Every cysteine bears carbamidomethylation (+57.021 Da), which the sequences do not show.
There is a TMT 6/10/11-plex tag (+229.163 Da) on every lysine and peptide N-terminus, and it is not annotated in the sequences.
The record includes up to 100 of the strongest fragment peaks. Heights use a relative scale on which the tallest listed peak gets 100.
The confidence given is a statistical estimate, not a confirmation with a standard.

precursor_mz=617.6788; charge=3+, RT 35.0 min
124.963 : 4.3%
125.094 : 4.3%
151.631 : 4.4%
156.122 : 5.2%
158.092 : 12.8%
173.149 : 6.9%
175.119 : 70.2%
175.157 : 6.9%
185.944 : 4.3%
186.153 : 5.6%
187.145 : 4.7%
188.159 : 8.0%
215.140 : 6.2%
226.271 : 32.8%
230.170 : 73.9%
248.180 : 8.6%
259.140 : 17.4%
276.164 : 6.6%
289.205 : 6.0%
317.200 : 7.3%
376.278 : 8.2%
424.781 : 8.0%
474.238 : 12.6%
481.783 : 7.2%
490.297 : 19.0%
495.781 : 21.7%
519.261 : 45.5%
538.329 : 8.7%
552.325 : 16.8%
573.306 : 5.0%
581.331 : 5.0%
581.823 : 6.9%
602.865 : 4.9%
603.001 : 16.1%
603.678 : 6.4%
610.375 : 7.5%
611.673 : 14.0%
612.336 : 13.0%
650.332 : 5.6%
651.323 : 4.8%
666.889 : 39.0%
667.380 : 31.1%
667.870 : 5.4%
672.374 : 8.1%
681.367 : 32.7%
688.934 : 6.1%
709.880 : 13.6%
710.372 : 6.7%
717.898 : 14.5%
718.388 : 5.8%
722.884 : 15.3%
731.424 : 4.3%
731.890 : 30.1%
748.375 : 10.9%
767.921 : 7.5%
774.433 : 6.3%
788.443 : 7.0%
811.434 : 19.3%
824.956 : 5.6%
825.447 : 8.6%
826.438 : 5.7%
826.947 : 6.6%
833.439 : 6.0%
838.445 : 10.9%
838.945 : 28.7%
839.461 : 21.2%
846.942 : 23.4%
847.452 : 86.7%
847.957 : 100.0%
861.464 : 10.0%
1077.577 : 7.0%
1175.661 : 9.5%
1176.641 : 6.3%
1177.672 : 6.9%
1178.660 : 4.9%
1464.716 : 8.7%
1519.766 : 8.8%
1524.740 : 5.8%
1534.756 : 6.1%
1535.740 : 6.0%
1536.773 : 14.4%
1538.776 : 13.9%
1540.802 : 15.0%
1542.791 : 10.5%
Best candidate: SSDNKLEETLTR
Confidence in the match: very high
Modifications: only the fixed ones
Elemental formula: C72[13C]8H137N19[15N]2O28
Calculated mass: 1850.0151 Da
Explained intensity: 40%
Order not fixed by the main ion series: S2-D3, N4-K5
What each peak is: 230.17 cleaved tag, 175.12 y1, 519.26 b3, 666.89 y9++, 681.37 b8++, 731.89 b9++, 838.95 b11++, 495.78 b5++, 490.30 y4, 259.14 y2-NH3, 552.33 b6++, 722.88 b9-H2O++, 611.67 p-H2O+++, 158.09 y1-NH3, 748.38 y6, 861.46 y7, 767.92 y11++, 317.20 b1, 788.44 b10++, 276.16 y2, 289.21 a1

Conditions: Sample source (organism): Homo sapiens. Recorded for this sample: strain: SaOS-2; material: osteosarcoma cells; tmt mix: MST4 overexpression and empty vector control, three replicates each. Peptides were generated by digestion with trypsin. Instrument and fragmentation method: Orbitrap Fusion, HCD.